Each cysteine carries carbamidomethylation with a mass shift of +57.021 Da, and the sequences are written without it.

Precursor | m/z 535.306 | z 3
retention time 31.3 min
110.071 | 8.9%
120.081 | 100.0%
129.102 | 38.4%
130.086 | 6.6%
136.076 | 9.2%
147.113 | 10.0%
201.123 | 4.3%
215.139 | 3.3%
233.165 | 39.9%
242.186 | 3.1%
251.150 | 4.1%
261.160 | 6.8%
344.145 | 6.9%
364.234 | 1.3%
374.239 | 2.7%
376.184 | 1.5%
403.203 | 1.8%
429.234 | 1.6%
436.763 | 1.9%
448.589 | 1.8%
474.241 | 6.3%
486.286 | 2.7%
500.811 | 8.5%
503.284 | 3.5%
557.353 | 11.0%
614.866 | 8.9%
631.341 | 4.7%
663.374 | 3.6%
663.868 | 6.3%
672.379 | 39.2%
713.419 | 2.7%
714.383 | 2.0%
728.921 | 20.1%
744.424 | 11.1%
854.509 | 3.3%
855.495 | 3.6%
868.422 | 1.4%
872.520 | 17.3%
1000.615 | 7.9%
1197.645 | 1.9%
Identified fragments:
mz,ion
147.113,y1
374.239,y3
503.284,y4
631.341,y5
744.424,y6
872.520,y7
436.763,y7^2
1000.615,y8
500.811,y8^2
557.353,y9^2
614.866,y10^2
672.379,y11^2
448.589,y11^3
728.921,y12^2
486.286,y12^3
261.160,b2
376.184,b3
129.102,y1-H2O
130.086,y1-NH3
242.186,y2-H2O
854.509,y7-H2O
855.495,y7-NH3
663.374,y11-H2O^2
714.383,b6-H2O
233.165,a2
344.145,internal-LDD
120.081,Imm-F
First choice: FLDDIKKLQENLK [near certain, 99%]
Intensity explained: 87%
Cleavages seen: 11 of 12
Protein: (E3-independent) E2 ubiquitin-conjugating enzyme (UBE2O, Q9C0C9)
Taxon: Homo sapiens
Measured neutral mass: 1602.896 Da

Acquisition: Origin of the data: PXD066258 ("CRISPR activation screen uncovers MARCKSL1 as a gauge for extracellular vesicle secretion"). The analysed material came from Homo sapiens. Cleavage enzyme: trypsin. MS2 fragmentation method: HCD.